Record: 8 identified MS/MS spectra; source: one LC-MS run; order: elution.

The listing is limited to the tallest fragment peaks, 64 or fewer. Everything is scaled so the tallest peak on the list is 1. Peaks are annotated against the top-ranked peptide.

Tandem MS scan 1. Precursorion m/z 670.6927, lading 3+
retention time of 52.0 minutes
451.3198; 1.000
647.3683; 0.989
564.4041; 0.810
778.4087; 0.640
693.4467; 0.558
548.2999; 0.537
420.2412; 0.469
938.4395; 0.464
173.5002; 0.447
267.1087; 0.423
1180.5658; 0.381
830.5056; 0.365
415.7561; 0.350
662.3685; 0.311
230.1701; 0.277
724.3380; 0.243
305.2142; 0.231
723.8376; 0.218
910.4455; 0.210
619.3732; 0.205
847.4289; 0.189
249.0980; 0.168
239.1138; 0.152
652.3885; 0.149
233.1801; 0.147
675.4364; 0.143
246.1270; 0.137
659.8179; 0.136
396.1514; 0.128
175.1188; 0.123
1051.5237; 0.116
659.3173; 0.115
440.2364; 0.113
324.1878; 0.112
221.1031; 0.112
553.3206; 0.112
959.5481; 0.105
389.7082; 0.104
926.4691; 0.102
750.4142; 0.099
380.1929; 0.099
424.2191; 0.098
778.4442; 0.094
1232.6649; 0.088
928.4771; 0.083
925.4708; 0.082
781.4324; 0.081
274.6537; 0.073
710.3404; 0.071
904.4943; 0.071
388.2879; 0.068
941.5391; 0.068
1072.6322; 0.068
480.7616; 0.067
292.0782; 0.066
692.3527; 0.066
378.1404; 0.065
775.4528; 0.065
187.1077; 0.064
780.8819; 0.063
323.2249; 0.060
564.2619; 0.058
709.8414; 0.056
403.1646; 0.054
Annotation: 451.32 [y1] | 564.40 [y2] | 693.45 [y3] | 830.51 [y4] | 415.76 [y4^2+] | 959.55 [y5] | 1072.63 [y6] | 1232.66 [y7] | 420.24 [b1] | 548.30 [b2] | 647.37 [b3] | 778.41 [b4] | 938.44 [b5] | 1051.52 [b6] | 1180.57 [b7] | 659.32 [b8^2+] | 723.84 [b9^2+] | 675.44 [y3-H2O] | 941.54 [y5-H2O] | 619.37 [a3] | 750.41 [a4] | 910.45 [a5] | 239.11 [internal EH-CO] | 249.10 [internal EH-H2O] | 267.11 [internal EH] | 292.08 [internal MC(+57.02)] | 378.14 [internal EHE-H2O] | 380.19 [internal IEH] | 396.15 [internal EHE] | 403.16 [internal C(+57.02)IE] | 305.21 [whole tag] | 659.82 [b8^2+ 13C] | 724.34 [b9^2+ 13C]
Hits:
#1 (+304.21)-DQVMC(+57.02)IEHEIK(+304.21): 0.99
Residues the ladder does not order: none

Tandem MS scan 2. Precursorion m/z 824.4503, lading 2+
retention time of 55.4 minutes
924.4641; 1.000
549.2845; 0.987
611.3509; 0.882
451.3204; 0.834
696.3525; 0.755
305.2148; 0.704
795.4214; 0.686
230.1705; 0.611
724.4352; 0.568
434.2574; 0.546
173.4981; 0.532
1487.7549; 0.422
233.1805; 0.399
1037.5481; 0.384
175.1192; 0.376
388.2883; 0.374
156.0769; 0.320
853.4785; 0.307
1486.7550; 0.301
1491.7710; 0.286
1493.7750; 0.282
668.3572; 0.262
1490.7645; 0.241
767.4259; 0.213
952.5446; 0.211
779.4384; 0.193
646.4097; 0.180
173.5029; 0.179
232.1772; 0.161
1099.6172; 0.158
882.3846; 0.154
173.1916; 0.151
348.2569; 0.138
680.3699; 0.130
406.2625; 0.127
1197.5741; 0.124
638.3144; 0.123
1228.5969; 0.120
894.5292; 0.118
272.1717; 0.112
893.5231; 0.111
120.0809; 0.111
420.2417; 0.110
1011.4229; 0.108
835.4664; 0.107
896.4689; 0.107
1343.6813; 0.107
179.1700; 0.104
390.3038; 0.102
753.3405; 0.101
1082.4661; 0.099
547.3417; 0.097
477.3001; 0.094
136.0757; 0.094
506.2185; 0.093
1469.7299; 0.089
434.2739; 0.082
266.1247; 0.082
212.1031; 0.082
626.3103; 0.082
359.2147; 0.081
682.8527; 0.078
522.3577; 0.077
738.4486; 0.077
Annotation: 451.32 [y1] | 611.35 [y2] | 724.44 [y3] | 853.48 [y4] | 952.54 [y5] | 1099.62 [y6] | 434.26 [b1] | 549.28 [b2] | 696.35 [b3] | 795.42 [b4] | 924.46 [b5] | 1037.55 [b6] | 1197.57 [b7] | 835.47 [y4-H2O] | 406.26 [a1] | 668.36 [a3] | 767.43 [a4] | 896.47 [a5] | 120.08 [immonium F] | 305.21 [whole tag]
Hits:
#1 (+304.21)-EDFVEIC(+57.02)K(+304.21): 0.99
Residues the ladder does not order: none

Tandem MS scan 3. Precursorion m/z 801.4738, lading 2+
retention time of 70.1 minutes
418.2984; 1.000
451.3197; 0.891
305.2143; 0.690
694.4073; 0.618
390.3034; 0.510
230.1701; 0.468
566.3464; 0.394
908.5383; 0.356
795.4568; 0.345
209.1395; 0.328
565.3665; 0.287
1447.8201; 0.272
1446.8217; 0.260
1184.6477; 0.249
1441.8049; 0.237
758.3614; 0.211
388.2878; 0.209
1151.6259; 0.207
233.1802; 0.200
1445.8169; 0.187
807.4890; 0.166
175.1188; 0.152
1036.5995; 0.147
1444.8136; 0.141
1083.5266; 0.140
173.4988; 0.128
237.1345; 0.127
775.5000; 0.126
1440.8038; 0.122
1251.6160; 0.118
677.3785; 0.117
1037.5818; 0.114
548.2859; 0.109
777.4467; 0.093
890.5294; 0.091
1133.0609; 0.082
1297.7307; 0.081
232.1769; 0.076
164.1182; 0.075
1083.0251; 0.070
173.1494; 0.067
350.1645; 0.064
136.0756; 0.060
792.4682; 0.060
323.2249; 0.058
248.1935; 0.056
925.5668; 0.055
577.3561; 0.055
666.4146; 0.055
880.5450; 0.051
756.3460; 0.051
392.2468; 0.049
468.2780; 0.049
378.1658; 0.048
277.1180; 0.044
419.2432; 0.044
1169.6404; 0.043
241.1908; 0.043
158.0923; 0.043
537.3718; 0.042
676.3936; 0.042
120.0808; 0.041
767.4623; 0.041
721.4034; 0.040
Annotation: 451.32 [y1] | 566.35 [y2] | 807.49 [y4] | 1037.58 [y6] | 1184.65 [y7] | 418.30 [b1] | 565.37 [b2] | 694.41 [b3] | 795.46 [b4] | 908.54 [b5] | 1036.60 [b6] | 1151.63 [b7] | 677.38 [y3-NH3] | 676.39 [b3-H2O] | 777.45 [b4-H2O] | 890.53 [b5-H2O] | 390.30 [a1] | 537.37 [a2] | 666.41 [a3] | 767.46 [a4] | 880.55 [a5] | 792.47 [p-H2O^2+] | 277.12 [internal FE] | 378.17 [internal FET] | 120.08 [immonium F] | 305.21 [whole tag]
Hits:
#1 (+304.21)-IFETLQDK(+304.21): 0.99
Source protein: Tuftelin-interacting protein 11 (Tfip11, Q5U2Y6)
Residues the ladder does not order: none

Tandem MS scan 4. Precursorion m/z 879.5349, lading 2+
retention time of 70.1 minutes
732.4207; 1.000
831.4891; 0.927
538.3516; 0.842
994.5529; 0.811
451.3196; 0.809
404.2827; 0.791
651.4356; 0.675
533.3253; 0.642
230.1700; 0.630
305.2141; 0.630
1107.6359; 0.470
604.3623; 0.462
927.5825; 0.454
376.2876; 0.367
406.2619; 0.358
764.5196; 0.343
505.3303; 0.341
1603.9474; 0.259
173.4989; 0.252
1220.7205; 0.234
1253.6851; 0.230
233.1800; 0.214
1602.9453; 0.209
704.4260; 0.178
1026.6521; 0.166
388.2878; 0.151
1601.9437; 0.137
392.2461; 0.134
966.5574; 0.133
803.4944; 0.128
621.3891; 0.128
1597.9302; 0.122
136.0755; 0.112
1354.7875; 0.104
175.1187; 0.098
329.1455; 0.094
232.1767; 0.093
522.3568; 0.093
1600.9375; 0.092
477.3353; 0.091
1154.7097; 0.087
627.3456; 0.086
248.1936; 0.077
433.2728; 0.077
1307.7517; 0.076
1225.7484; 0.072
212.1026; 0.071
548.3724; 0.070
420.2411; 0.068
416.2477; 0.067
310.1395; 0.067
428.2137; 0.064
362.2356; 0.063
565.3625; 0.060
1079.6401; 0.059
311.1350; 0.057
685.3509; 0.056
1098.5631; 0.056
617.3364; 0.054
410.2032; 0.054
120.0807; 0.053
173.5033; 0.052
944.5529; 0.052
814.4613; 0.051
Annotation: 451.32 [y1] | 538.35 [y2] | 651.44 [y3] | 764.52 [y4] | 927.58 [y5] | 1026.65 [y6] | 1154.71 [y7] | 1225.75 [y8] | 1354.79 [y9] | 404.28 [b1] | 533.33 [b2] | 604.36 [b3] | 732.42 [b4] | 831.49 [b5] | 994.55 [b6] | 1107.64 [b7] | 1220.72 [b8] | 1307.75 [b9] | 814.46 [b5-NH3] | 376.29 [a1] | 505.33 [a2] | 704.43 [a4] | 803.49 [a5] | 966.56 [a6] | 1079.64 [a7] | 311.14 [internal EAQ-H2O] | 329.15 [internal EAQ] | 428.21 [internal EAQV] | 136.08 [immonium Y] | 305.21 [whole tag]
Hits:
#1 (+304.21)-VEAQVYILSK(+304.21): 0.99
Residues the ladder does not order: none

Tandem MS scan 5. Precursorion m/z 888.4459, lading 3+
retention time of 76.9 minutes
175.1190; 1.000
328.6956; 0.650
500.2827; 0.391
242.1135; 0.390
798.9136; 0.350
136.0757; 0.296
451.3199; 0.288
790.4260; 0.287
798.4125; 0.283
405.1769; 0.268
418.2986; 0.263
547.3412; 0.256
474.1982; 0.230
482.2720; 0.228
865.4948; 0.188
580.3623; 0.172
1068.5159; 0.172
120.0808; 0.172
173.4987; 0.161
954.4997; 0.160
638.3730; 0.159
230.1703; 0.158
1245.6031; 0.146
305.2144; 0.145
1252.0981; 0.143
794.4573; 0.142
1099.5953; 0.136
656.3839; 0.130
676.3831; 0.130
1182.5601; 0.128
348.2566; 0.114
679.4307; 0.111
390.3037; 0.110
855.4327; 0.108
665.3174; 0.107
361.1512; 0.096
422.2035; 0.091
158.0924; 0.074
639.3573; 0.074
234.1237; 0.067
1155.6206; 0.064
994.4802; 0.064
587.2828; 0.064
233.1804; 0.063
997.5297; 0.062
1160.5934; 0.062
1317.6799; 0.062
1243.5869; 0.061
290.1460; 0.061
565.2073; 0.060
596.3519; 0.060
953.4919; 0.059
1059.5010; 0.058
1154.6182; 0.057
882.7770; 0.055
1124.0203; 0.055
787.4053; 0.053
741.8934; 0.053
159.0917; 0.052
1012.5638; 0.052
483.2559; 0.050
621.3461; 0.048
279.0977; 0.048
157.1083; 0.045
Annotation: 175.12 [y1] | 290.15 [y2] | 500.28 [y4] | 656.38 [y5] | 328.70 [y5^2+] | 798.41 [y13^2+] | 994.48 [y16^2+] | 418.30 [b1] | 547.34 [b2] | 676.38 [b3] | 790.43 [b4] | 953.49 [b5] | 1068.52 [b6] | 1182.56 [b7] | 157.11 [y1-H2O] | 158.09 [y1-NH3] | 482.27 [y4-H2O] | 483.26 [y4-NH3] | 638.37 [y5-H2O] | 639.36 [y5-NH3] | 855.43 [y7-NH3] | 954.50 [y8-NH3] | 1154.62 [y10-NH3] | 1317.68 [y11-NH3] | 390.30 [a1] | 882.78 [p-NH3^3+] | 279.10 [internal YD] | 120.08 [immonium F] | 136.08 [immonium Y] | 305.21 [whole tag] | 798.91 [y13^2+ 13C] | 1155.62 [y10-NH3 13C]
Hits:
#1 (+304.21)-LEENYDNFYTVVTDRPLDR: 0.99
Source protein: Protocadherin 17 (Predicted) (Pcdh17, A6HU20)
Residues the ladder does not order: F8-D14, P16-L17

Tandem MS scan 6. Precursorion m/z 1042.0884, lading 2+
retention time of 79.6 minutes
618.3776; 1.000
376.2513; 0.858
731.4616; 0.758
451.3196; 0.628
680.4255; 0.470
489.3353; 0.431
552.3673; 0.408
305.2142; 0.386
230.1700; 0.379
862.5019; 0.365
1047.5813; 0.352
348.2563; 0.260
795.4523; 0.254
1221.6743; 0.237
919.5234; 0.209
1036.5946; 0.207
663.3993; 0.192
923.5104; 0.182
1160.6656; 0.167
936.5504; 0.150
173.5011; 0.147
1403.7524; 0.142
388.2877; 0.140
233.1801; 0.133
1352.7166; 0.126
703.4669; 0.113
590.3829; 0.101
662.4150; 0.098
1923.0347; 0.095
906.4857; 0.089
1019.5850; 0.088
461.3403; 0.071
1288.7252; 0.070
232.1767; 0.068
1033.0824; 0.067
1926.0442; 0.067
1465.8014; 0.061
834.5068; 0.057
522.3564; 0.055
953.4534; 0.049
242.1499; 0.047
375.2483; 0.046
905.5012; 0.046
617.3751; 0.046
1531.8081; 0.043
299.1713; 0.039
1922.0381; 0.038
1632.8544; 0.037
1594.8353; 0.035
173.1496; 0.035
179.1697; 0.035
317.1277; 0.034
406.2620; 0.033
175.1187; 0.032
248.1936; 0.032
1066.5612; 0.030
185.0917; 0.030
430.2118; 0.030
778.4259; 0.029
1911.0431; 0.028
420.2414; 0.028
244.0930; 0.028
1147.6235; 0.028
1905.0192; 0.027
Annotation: 451.32 [y1] | 552.37 [y2] | 680.43 [y3] | 795.45 [y4] | 923.51 [y5] | 1036.59 [y6] | 1221.67 [y8] | 1352.72 [y9] | 1465.80 [y10] | 1594.84 [y11] | 376.25 [b1] | 489.34 [b2] | 618.38 [b3] | 731.46 [b4] | 862.50 [b5] | 919.52 [b6] | 1047.58 [b7] | 1160.67 [b8] | 1288.73 [b9] | 1403.75 [b10] | 1531.81 [b11] | 1632.85 [b12] | 662.42 [y3-H2O] | 663.40 [y3-NH3] | 778.43 [y4-NH3] | 905.50 [y5-H2O] | 906.49 [y5-NH3] | 1147.62 [y7-NH3] | 348.26 [a1] | 461.34 [a2] | 590.38 [a3] | 703.47 [a4] | 834.51 [a5] | 1019.59 [a7] | 1033.08 [p-H2O^2+] | 242.15 [internal QL] | 244.09 [internal QD] | 299.17 [internal GQL] | 317.13 [internal MGQ] | 430.21 [internal LMGQ] | 305.21 [whole tag]
Hits:
#1 (+304.21)-ALELMGQLQDQTK(+304.21): 0.99
Residues the ladder does not order: none

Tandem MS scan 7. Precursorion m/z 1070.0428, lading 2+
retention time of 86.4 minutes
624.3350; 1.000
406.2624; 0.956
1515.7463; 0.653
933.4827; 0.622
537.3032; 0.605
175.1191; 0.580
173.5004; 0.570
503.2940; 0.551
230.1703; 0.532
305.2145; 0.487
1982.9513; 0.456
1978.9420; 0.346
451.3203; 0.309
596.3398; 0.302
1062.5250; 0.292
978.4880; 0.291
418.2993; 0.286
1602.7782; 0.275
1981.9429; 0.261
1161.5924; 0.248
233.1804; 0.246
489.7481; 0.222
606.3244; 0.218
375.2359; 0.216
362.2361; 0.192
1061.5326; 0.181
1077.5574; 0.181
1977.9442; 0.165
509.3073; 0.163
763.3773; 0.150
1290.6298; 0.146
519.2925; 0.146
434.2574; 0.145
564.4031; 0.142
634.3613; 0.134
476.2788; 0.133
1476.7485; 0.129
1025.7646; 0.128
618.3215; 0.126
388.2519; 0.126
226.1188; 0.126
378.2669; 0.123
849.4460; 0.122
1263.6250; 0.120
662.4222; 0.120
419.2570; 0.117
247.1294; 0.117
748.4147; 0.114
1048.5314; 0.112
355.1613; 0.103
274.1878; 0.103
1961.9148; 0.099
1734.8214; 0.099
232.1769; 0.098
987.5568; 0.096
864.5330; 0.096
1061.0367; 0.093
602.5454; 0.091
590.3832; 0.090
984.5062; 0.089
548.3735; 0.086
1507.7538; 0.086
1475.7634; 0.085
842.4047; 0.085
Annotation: 175.12 [y1] | 274.19 [y2] | 375.24 [y3] | 503.29 [y4] | 763.38 [y6] | 933.48 [y8] | 1062.53 [y9] | 1161.59 [y10] | 1290.63 [y11] | 1515.75 [y13] | 1602.78 [y14] | 406.26 [b1] | 537.30 [b2] | 624.34 [b3] | 849.45 [b5] | 978.49 [b6] | 1077.56 [b7] | 1263.63 [b9] | 1507.75 [b11] | 519.29 [b2-H2O] | 606.32 [b3-H2O] | 378.27 [a1] | 509.31 [a2] | 596.34 [a3] | 1061.04 [p-H2O^2+] | 1061.53 [p-NH3^2+] | 226.12 [internal PQ] | 355.16 [internal PQE] | 305.21 [whole tag]
Hits:
#1 (+304.21)-TMSPQEVEGLMEQTVR: 0.99
Residues the ladder does not order: P4-Q5

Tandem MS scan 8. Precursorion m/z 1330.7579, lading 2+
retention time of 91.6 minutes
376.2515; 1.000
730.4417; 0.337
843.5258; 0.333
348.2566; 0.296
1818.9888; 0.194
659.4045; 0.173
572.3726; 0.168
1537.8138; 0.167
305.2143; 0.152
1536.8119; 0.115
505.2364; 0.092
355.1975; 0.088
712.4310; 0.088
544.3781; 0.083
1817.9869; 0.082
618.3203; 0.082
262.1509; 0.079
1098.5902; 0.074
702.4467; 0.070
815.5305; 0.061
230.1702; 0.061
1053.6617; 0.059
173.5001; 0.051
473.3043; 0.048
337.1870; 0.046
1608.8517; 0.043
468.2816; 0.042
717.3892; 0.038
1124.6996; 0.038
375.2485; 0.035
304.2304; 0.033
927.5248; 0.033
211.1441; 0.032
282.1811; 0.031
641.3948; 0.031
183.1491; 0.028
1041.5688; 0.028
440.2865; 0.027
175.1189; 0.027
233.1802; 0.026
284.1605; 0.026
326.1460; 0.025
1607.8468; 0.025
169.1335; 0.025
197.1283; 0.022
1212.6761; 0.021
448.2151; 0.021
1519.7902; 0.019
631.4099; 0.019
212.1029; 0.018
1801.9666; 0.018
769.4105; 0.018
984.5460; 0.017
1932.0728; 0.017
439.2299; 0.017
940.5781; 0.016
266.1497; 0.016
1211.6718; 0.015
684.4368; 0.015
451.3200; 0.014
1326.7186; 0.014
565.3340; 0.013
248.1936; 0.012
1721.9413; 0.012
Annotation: 175.12 [y1] | 262.15 [y2] | 448.22 [y4] | 505.24 [y5] | 618.32 [y6] | 717.39 [y7] | 927.52 [y9] | 984.55 [y10] | 1041.57 [y11] | 1098.59 [y12] | 1211.67 [y13] | 1536.81 [y16] | 1607.85 [y17] | 1817.99 [y19] | 376.25 [b1] | 473.30 [b2] | 572.37 [b3] | 659.40 [b4] | 730.44 [b5] | 843.53 [b6] | 940.58 [b7] | 1053.66 [b8] | 1124.70 [b9] | 1519.79 [y16-NH3] | 641.39 [b4-H2O] | 712.43 [b5-H2O] | 348.26 [a1] | 544.38 [a3] | 631.41 [a4] | 702.45 [a5] | 815.53 [a6] | 169.13 [internal PV-CO] | 183.15 [internal LP-CO] | 197.13 [internal PV] | 211.14 [internal LP] | 212.10 [internal PN] | 266.15 [internal PVS-H2O] | 282.18 [internal ALP] | 284.16 [internal PVS] | 326.15 [internal PNN] | 355.20 [internal PVSA] | 439.23 [internal PNNL] | 468.28 [internal PVSAL] | 565.33 [internal PVSALP] | 305.21 [whole tag] | 1212.68 [y13 13C] | 1537.81 [y16 13C] | 1608.85 [y17 13C]
Hits:
#1 (+304.21)-APVSALPLAPNNLGGGPIVLGGESR: 0.99
Source protein: Syntaxin-5 (Stx5, Q08851)
Residues the ladder does not order: P10-N12, P17-I18, G22-E23

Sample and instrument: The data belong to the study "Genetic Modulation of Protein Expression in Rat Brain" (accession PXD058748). In terms of species, the sample is from Rattus norvegicus. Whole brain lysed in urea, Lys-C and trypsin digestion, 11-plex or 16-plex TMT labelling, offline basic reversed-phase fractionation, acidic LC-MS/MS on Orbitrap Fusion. Proteins were cut into peptides with trypsin. MS instrument: Orbitrap Fusion | fragmentation: HCD.